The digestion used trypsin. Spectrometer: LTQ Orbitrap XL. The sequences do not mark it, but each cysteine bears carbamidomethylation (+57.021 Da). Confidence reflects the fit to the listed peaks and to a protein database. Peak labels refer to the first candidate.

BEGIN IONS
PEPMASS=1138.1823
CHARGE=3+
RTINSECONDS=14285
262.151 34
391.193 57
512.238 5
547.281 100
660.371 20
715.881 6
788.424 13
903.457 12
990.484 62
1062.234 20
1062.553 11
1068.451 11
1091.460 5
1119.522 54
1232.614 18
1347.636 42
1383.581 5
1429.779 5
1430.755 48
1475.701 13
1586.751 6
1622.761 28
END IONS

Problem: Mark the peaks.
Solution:
ion	m/z
y2 +SR	262.151
y3 +E	391.193
y5 +GV	547.281
y6 +I	660.371
y7 +Q	788.424
y8 +D	903.457
y9 +S	990.484
y10 +E	1119.522
y11 +L	1232.614
y12 +D	1347.636
y13 +Q	1475.701
y14 +F	1622.761
b9	1068.451
b12 +ISD	1383.581

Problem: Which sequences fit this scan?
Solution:
#1 LMTEVDYTDISDPFYFQDLESDQIGVESR (99%)

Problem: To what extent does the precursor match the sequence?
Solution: By calculation the m/z is 1138.1853, which means an error of -2.6 ppm.

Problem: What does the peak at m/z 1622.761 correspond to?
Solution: m/z 1622.761 represents y14, namely the last 14 residues (FQDLESDQIGVESR), charge 1+.

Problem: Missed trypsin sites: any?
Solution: Missed cleavages: none.